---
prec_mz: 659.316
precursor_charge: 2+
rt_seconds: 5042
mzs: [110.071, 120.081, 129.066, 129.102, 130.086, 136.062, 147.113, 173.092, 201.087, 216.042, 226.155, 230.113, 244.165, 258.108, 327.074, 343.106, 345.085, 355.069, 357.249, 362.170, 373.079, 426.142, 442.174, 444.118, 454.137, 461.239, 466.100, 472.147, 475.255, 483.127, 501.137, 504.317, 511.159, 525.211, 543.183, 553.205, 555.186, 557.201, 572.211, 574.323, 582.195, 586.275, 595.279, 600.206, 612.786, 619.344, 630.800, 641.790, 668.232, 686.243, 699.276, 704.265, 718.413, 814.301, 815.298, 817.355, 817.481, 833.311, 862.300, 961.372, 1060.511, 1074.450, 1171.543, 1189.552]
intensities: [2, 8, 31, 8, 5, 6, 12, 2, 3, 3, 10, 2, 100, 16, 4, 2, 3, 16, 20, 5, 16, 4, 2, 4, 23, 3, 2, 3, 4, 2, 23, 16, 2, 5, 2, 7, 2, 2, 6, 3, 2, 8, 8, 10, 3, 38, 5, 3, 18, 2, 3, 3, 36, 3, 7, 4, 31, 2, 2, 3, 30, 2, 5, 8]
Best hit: GAEY(+79.97)VVDFLPK (confident, 99%)
Elemental formula: C59H89N12O20P | Calculated mass: 1316.6054 Da | Matched intensity: 87% | Protein: Nitrogen regulatory protein P-II 2 (glnK, Q9HTR6) | Location: 48-58 | Taxon: Pseudomonas aeruginosa | Residues whose order the peaks leave open: none
Peaks accounted for: 244.17 [y2], 619.34 [y5], 718.41 [y6], 129.07 [b2], 817.48 [y7], 1060.51 [y8], 501.14 [b4], 454.14 [internal EY(+79.97)V-18], 357.25 [y3], 504.32 [y4], 258.11 [b3], 355.07 [internal EY(+79.97)-18], 373.08 [internal EY(+79.97)], 147.11 [y1], 226.16 [y2-18], 600.21 [b5], 129.10 [y1-18], 595.28 [y9^2], 586.28 [y9-18^2], 120.08 [Imm-F], 1189.55 [y9], 572.21 [a5], 130.09 [y1-17], 362.17 [internal VDF], 630.80 [y10^2], 1171.54 [y9-18], 444.12 [internal AEY(+79.97)], 475.26 [internal VDFL], 699.28 [b6], 961.37 [b8], 472.15 [internal EY(+79.97)V], 461.24 [internal VVDF], 216.04 [Imm-Y(ph)], 345.09 [internal EY(+79.97)-28], 814.30 [b7], 201.09 [internal AE], 230.11 [a3], 483.13 [b4-18], 557.20 [internal Y(+79.97)VVD], 343.11 [internal Y(+79.97)V], 173.09 [internal AE-28], 543.18 [internal AEY(+79.97)V], 1074.45 [b9], 442.17 [internal Y(+79.97)VV], 582.20 [b5-18]

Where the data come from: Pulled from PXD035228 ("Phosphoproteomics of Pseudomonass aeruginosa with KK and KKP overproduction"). Taxonomy: Pseudomonas aeruginosa PAO1. The sample: strain: PAO1; genotype: overexpression of pfkA-pfkB-pfpC (KKP) from pHERD20T; treatment: L-arabinose induction; medium: LB with ampicillin. The digest was prepared with trypsin. MS2 spectra: HCD, acquired on Q Exactive HF.